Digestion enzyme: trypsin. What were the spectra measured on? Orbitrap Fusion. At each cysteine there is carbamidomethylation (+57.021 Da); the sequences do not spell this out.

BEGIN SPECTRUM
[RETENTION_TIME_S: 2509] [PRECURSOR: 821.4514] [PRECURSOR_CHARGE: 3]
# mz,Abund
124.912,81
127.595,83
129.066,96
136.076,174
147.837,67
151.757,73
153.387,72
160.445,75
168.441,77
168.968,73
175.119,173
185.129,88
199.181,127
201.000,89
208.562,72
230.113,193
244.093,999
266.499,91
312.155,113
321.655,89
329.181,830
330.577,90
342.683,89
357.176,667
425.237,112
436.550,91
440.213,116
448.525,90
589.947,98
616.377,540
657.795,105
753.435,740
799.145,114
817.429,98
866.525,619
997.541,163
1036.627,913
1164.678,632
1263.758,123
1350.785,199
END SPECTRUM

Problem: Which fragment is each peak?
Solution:
y1 +R: 175.119
y5: 616.377
y6 +H: 753.435
y7 +L: 866.525
y9 +GL: 1036.627
y10 +Q: 1164.678
y11 +V: 1263.758
y12 +S: 1350.785
b2 +AG: 129.066
b3 +D: 244.093
b4 +L: 357.176
y15-NH3^2+: 817.429
a4: 329.181
int. TQ: 230.113

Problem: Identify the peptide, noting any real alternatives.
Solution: AGDLITQLNGESVQGLLHTQVLR (confidence 99%)